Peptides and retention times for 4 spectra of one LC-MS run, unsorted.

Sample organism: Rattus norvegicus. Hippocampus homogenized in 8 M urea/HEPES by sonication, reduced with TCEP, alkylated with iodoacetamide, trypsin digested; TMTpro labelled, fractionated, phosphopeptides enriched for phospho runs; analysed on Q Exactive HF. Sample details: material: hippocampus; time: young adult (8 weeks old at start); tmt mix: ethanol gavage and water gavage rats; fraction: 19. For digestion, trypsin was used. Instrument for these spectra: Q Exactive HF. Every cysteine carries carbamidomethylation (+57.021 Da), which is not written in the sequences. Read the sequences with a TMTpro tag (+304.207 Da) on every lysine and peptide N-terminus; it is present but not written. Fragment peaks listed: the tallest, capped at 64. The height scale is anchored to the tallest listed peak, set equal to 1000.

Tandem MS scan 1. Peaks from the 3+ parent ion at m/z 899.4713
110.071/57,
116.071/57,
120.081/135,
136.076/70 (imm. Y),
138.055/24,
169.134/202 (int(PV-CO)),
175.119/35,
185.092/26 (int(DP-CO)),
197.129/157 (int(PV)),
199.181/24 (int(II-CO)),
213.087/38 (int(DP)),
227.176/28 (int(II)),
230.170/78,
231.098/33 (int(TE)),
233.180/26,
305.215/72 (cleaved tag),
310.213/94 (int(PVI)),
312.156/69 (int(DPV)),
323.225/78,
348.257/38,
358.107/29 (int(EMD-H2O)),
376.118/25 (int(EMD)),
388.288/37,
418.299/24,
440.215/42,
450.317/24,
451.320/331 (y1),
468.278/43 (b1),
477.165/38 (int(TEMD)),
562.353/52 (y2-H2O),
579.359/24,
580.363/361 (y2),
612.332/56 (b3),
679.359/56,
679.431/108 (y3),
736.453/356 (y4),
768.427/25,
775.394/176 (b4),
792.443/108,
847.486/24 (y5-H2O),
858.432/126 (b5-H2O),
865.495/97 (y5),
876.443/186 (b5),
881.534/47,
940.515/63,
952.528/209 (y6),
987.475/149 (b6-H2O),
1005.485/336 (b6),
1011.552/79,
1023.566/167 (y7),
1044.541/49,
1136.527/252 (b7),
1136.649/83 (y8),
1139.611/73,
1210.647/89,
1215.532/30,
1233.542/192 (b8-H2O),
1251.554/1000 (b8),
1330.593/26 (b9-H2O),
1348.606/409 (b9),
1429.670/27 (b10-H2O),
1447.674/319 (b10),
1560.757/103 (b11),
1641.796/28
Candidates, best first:
- YGSYTEMDPVIIASEGVEK, probability 0.99
Elution time: 87.7 minutes

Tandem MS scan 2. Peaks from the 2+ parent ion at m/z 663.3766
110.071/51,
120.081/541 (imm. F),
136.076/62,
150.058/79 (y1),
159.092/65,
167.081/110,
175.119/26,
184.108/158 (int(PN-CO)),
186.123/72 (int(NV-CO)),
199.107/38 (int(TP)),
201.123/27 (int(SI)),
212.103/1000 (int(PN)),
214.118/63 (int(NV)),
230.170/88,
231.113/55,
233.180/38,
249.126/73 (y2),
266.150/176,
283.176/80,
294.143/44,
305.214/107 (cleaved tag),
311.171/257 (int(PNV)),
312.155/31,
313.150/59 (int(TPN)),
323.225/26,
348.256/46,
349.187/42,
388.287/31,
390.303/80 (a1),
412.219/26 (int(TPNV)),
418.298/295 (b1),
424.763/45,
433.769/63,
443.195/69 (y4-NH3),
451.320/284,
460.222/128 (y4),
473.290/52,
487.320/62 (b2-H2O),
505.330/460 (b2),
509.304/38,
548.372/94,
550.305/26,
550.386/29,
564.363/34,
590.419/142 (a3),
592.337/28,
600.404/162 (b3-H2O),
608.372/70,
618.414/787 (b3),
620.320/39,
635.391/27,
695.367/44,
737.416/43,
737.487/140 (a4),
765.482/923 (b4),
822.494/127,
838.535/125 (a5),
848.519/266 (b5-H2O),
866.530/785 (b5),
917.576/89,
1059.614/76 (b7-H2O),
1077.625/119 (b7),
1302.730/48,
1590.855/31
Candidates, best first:
- LSIFTPNVM, probability 0.99
Elution time: 102.0 minutes

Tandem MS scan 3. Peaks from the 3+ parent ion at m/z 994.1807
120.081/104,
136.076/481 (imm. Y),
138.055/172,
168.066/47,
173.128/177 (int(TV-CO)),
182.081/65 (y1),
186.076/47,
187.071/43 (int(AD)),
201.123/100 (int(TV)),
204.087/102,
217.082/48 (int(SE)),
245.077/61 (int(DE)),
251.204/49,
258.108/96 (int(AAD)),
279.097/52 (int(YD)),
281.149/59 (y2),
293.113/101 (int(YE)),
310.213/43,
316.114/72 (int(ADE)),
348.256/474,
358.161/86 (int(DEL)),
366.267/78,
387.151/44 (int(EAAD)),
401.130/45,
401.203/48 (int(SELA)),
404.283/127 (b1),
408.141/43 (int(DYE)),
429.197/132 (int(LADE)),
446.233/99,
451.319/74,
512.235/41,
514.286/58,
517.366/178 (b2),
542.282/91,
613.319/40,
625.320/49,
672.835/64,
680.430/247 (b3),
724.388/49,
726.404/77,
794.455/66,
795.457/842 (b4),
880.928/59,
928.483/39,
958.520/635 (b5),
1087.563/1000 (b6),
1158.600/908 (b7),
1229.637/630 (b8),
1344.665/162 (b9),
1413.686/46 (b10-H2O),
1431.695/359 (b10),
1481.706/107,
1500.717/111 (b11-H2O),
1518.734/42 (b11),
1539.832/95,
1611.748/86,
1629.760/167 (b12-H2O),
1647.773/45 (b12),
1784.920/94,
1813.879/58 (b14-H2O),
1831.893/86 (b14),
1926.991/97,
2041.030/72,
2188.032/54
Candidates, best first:
- VLYDYEAADSSELALLADELITVY, probability 0.99
Elution time: 109.4 minutes

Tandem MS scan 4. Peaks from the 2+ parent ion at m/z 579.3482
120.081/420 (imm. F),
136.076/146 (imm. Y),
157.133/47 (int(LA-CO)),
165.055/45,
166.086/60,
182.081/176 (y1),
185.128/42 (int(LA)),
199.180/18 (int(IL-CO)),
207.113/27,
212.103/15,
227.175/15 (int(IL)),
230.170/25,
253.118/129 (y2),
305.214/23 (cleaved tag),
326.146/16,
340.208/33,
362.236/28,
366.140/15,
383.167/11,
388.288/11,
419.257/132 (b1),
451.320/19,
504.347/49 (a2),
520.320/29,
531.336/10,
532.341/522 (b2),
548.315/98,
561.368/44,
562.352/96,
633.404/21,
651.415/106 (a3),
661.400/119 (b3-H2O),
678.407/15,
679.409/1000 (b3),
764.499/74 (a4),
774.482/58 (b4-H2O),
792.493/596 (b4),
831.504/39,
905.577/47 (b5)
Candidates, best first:
- NLFILAY, probability 0.95
Elution time: 103.8 minutes